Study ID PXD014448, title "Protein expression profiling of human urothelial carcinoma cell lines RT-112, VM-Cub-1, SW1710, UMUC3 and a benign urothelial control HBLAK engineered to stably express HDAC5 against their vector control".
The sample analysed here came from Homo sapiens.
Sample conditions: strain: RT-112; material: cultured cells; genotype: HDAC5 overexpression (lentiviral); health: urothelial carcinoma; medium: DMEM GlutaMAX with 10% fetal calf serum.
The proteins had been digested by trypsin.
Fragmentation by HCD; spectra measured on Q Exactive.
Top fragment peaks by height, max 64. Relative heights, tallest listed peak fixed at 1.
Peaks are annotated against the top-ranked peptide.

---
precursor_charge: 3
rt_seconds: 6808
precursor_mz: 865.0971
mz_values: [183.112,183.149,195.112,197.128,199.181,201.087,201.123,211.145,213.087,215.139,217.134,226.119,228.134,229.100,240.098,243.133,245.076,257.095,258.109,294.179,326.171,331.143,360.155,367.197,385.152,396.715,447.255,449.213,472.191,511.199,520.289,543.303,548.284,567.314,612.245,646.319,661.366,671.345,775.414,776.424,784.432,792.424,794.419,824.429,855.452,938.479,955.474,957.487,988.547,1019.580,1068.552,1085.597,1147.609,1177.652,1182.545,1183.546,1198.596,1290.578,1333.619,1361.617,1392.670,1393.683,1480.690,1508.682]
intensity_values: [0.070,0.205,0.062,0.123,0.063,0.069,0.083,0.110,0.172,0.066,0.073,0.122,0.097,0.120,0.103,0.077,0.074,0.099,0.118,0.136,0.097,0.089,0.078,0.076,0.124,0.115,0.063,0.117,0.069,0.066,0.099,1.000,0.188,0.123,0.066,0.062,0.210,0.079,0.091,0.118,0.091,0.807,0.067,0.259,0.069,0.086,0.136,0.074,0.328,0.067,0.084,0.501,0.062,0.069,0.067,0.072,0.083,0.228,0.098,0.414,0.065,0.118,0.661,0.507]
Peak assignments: y3 = 367.20; y5 = 567.31; y7 = 792.42; y7(2+) = 396.72; y9 = 988.55; y10 = 1085.60; y10(2+) = 543.30; b2 = 257.10; b3 = 385.15; b4 = 472.19; b11 = 1290.58; b12 = 1361.62; b13 = 1508.68; b5-H2O = 511.20; b6-H2O = 612.25; a2 = 229.10; a12 = 1333.62; a13 = 1480.69; internal-SL-H2O = 183.11; internal-PP = 195.11; internal-PV = 197.13; internal-EA = 201.09; internal-SL = 201.12; internal-TL = 215.14; internal-PQ = 226.12; internal-DE = 245.08; internal-PPV = 294.18; internal-PQSLGY = 646.32
Peptide: C(pyrocam)LQSGTLFRDEAFPPVPQSLGYK [tentative, 40%]; anything else [tentative, 60%]
Measured neutral mass: 2592.269 Da